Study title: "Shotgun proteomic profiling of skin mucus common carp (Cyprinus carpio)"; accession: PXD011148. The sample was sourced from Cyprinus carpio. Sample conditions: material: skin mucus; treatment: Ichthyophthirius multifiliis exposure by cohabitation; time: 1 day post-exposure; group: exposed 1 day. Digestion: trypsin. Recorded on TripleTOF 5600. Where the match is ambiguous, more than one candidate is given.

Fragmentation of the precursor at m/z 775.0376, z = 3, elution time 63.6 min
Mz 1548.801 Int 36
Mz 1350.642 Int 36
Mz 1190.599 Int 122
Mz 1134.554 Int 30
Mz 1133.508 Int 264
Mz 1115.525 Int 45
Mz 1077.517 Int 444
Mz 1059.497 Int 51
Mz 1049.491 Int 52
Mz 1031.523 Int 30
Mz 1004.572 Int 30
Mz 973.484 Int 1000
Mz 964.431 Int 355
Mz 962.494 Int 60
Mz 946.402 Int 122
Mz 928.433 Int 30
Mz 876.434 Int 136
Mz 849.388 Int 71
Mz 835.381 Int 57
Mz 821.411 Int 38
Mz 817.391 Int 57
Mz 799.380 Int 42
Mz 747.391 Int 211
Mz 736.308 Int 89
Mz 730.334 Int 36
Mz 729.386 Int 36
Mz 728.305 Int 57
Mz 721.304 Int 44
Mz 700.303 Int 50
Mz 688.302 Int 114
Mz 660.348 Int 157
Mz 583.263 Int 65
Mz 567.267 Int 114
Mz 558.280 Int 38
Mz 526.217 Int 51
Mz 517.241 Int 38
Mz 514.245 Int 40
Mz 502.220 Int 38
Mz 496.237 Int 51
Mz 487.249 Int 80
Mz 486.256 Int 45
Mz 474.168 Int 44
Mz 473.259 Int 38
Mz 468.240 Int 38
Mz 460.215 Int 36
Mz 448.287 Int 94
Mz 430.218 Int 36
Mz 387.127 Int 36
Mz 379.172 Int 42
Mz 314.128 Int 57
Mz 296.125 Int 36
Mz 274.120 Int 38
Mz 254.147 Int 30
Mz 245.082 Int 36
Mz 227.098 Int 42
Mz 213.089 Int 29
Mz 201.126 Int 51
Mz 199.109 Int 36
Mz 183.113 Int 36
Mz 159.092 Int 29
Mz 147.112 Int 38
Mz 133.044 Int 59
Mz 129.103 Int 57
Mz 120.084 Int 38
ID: DLKSEDFELIC(+57.02)PESPDTTVK 0.98
Chemical formula: C100H159N23O38S | Measured neutral mass: 2322.091 Da
Matched peaks:
Mz 1548.801 Int 36 = none
Mz 1350.642 Int 36 = b11
Mz 1190.599 Int 122 = b10
Mz 1134.554 Int 30 = none
Mz 1133.508 Int 264 = y10
Mz 1115.525 Int 45 = y10-H2O
Mz 1077.517 Int 444 = b9
Mz 1059.497 Int 51 = b9-H2O
Mz 1049.491 Int 52 = none
Mz 1031.523 Int 30 = none
Mz 1004.572 Int 30 = none
Mz 973.484 Int 1000 = y9
Mz 964.431 Int 355 = b8
Mz 962.494 Int 60 = none
Mz 946.402 Int 122 = b8-H2O
Mz 928.433 Int 30 = none
Mz 876.434 Int 136 = y8
Mz 849.388 Int 71 = none
Mz 835.381 Int 57 = b7
Mz 821.411 Int 38 = none
Mz 817.391 Int 57 = none
Mz 799.380 Int 42 = none
Mz 747.391 Int 211 = y7
Mz 736.308 Int 89 = none
Mz 730.334 Int 36 = none
Mz 729.386 Int 36 = y7-H2O
Mz 728.305 Int 57 = none
Mz 721.304 Int 44 = none
Mz 700.303 Int 50 = none
Mz 688.302 Int 114 = b6
Mz 660.348 Int 157 = y6
Mz 583.263 Int 65 = none
Mz 567.267 Int 114 = y10++
Mz 558.280 Int 38 = none
Mz 526.217 Int 51 = PESPD internal
Mz 517.241 Int 38 = none
Mz 514.245 Int 40 = none
Mz 502.220 Int 38 = none
Mz 496.237 Int 51 = none
Mz 487.249 Int 80 = y9++
Mz 486.256 Int 45 = none
Mz 474.168 Int 44 = C(+57.02)PES internal
Mz 473.259 Int 38 = none
Mz 468.240 Int 38 = none
Mz 460.215 Int 36 = none
Mz 448.287 Int 94 = none
Mz 430.218 Int 36 = none
Mz 387.127 Int 36 = none
Mz 379.172 Int 42 = none
Mz 314.128 Int 57 = none
Mz 296.125 Int 36 = none
Mz 274.120 Int 38 = none
Mz 254.147 Int 30 = none
Mz 245.082 Int 36 = none
Mz 227.098 Int 42 = none
Mz 213.089 Int 29 = PD internal
Mz 201.126 Int 51 = a2
Mz 199.109 Int 36 = none
Mz 183.113 Int 36 = none
Mz 159.092 Int 29 = none
Mz 147.112 Int 38 = y1
Mz 133.044 Int 59 = immonium C(cam)
Mz 129.103 Int 57 = y1-H2O
Mz 120.084 Int 38 = none